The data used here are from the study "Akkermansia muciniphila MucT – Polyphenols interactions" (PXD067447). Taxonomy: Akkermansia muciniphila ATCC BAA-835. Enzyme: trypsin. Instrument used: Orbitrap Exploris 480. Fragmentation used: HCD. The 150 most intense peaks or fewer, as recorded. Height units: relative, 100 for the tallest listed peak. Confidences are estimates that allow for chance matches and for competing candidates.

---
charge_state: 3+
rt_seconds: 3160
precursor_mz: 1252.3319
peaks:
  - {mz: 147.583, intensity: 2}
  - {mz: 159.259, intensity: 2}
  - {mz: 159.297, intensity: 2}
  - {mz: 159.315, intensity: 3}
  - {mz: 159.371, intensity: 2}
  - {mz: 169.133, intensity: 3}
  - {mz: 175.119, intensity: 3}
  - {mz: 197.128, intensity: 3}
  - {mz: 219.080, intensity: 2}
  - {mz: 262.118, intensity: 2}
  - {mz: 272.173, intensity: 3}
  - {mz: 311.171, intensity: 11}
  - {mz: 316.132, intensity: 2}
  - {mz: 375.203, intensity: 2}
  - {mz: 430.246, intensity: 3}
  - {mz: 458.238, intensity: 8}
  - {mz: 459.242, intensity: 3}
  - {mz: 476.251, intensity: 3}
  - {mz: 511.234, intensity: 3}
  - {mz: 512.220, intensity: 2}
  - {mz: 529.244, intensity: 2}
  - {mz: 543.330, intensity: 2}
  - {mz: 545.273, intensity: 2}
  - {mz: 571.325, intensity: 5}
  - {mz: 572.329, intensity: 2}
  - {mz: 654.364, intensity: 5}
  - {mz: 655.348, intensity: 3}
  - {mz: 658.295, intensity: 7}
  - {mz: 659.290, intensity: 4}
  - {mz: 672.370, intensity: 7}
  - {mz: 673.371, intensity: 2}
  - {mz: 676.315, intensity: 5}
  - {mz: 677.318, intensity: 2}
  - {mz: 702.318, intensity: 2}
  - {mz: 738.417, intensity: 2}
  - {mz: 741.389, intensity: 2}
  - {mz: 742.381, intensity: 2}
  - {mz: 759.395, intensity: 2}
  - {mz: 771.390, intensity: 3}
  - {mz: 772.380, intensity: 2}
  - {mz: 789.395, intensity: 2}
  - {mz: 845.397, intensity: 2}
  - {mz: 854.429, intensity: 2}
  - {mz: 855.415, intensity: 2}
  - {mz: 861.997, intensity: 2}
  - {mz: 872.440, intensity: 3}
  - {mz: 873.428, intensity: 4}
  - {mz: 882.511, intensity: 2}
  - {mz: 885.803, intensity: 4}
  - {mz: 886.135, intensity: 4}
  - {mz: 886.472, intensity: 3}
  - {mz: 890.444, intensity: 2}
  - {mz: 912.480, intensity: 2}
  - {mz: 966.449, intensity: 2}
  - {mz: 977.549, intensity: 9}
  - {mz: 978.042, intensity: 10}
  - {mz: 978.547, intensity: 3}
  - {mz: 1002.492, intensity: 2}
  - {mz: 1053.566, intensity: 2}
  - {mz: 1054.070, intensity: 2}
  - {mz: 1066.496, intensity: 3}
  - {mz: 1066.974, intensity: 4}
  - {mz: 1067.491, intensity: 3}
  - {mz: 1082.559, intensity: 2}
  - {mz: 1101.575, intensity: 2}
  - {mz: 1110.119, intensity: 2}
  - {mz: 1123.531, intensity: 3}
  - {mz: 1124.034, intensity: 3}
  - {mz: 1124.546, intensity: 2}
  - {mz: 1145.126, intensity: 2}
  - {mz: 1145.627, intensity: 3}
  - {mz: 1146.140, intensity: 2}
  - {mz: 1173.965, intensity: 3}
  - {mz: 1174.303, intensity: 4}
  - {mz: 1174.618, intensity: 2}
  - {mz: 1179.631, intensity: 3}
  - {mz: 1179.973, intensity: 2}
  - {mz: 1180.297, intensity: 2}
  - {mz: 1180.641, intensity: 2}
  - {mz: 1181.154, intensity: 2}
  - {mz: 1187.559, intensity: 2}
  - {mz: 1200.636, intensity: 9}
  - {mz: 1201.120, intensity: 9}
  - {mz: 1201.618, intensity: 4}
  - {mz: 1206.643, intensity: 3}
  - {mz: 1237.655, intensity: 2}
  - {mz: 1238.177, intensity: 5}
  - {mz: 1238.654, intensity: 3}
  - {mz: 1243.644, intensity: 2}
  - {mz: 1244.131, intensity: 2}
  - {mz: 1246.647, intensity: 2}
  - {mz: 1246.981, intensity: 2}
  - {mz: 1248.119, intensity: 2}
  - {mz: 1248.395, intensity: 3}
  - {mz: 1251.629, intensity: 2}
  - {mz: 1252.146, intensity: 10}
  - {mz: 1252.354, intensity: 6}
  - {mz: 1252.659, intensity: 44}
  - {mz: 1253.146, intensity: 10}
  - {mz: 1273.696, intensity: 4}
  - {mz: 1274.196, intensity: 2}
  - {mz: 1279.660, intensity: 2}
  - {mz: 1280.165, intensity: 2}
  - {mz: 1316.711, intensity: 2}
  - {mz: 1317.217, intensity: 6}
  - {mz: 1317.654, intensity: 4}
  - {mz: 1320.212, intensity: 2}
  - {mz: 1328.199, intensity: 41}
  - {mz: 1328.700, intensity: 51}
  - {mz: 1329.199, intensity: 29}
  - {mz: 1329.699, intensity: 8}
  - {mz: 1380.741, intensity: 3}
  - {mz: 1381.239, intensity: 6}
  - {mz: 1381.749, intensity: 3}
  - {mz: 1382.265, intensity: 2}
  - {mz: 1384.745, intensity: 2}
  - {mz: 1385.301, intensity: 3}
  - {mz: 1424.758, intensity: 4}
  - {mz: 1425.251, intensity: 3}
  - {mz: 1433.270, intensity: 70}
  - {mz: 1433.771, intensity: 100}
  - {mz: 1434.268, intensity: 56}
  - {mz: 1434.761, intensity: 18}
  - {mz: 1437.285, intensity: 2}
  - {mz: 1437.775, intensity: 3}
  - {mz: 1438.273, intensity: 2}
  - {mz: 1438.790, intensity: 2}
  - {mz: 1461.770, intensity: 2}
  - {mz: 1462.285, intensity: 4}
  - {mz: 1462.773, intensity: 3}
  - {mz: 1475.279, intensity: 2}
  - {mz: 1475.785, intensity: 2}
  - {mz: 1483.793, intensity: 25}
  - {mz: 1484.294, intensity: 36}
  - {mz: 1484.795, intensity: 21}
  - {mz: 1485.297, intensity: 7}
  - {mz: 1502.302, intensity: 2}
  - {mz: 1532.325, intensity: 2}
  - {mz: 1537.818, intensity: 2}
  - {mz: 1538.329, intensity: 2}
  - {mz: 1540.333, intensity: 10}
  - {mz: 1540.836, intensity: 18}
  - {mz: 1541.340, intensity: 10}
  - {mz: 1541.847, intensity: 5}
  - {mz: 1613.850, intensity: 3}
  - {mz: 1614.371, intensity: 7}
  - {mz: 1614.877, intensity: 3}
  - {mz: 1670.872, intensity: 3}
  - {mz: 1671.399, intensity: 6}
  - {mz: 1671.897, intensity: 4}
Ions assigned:
175.119	y1
977.549	y17++
1200.636	y21++
1279.660	y23++
1328.199	y24++
1384.745	y25++
1433.270	y26++
1483.793	y27++
1540.333	y28++
1613.850	y29++
1670.872	y30++
219.080	b2
316.132	b3
529.244	b5
676.315	b6
789.395	b7
890.444	b8
1424.758	y26-NH3++
511.234	b5-H2O
512.220	b5-NH3
658.295	b6-H2O
659.290	b6-NH3
771.390	b7-H2O
772.380	b7-NH3
872.440	b8-H2O
873.428	b8-NH3
1082.559	b10-H2O
1179.631	b11-H2O
1246.647	precursor-NH3+++
169.133	internal-PV-CO
197.128	internal-PV
262.118	internal-NF
311.171	internal-PVN
375.203	internal-NFL
458.238	internal-PVNF
476.251	internal-NFLT
571.325	internal-PVNFL
672.370	internal-PVNFLT
459.242	internal-PVNF isotope
572.329	internal-PVNFL isotope
673.371	internal-PVNFLT isotope
677.318	b6 isotope
978.042	y17++ isotope
978.547	y17++ 2nd isotope
1180.641	b11-H2O isotope
1246.981	precursor-NH3+++ isotope
1280.165	y23++ isotope
1328.700	y24++ isotope
1329.199	y24++ 2nd isotope
1329.699	y24++ 3rd isotope
1425.251	y26-NH3++ isotope
1433.771	y26++ isotope
1434.268	y26++ 2nd isotope
1434.761	y26++ 3rd isotope
1484.294	y27++ isotope
1484.795	y27++ 2nd isotope
1485.297	y27++ 3rd isotope
1540.836	y28++ isotope
1541.340	y28++ 2nd isotope
1541.847	y28++ 3rd isotope
Possible identities:
1. SMPVNFLTPIPGTPYADMTPLGEEEQLRIVALVR: 0.90
Molecular formula: C169H272N42O50S2; Monoisotopic mass: 3753.9474 Da; Bond coverage: 13 of 33; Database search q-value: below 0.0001; Protein: Biotin synthase (bioB, B2UNW0); Protein positions: 226-259; Measured neutral mass: 3753.974 Da; Residues the ladder does not order: S1-M2, G12-T13, P14-D17, M18-V33